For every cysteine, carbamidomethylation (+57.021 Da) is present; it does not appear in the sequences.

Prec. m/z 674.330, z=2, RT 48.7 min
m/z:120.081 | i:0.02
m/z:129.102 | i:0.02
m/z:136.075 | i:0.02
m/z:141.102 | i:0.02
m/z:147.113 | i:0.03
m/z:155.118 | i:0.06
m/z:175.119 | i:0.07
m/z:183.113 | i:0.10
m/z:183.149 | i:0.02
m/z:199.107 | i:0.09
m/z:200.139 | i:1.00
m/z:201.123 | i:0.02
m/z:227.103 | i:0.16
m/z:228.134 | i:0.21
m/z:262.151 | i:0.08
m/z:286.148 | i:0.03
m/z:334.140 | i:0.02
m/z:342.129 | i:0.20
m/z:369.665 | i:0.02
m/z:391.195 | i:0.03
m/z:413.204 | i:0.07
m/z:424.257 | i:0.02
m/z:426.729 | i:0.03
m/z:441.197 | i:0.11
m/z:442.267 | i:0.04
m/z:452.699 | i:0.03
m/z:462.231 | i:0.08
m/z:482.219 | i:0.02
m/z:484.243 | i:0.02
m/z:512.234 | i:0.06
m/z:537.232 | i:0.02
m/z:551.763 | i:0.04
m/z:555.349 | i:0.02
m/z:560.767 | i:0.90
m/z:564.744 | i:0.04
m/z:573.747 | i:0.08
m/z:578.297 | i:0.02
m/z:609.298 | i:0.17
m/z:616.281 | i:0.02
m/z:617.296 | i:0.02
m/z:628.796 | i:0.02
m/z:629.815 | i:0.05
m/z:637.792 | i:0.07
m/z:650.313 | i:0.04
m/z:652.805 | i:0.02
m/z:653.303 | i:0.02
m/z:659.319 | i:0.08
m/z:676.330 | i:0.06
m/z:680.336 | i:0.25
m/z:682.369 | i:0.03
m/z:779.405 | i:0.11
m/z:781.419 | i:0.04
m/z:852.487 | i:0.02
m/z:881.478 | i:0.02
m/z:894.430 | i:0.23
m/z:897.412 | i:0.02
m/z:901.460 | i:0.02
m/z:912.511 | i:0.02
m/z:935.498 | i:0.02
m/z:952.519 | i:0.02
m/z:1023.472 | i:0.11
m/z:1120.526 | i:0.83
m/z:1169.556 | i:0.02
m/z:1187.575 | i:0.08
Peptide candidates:
  NIPEDVAFAESR: confident
Modified residues: none
Cleavages seen: 10 of 11
Protein: Urease subunit alpha (ureC, P73061)
Precursor neutral mass: 1346.645 Da
Stretches of unproven order: N1-I2
Fragment annotation:
175.119: y1
262.151: y2
391.195: y3
462.231: y4
609.298: y5
680.336: y6
779.405: y7
894.430: y8
1023.472: y9
1120.526: y10
560.767: y10(2+)
228.134: b2
551.763: y10-H2O(2+)
650.313: b6-H2O
200.139: a2
199.107: int. PE-CO
227.103: int. PE
342.129: int. PED
441.197: int. PEDV
512.234: int. PEDVA
120.081: immonium F

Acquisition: The sample analysed here came from Synechocystis sp. PCC 6803 substr. GT-S. The sample: treatment: BS3 chemical cross-linking. Cleavage enzyme: trypsin. Analysis was carried out on Q Exactive HF.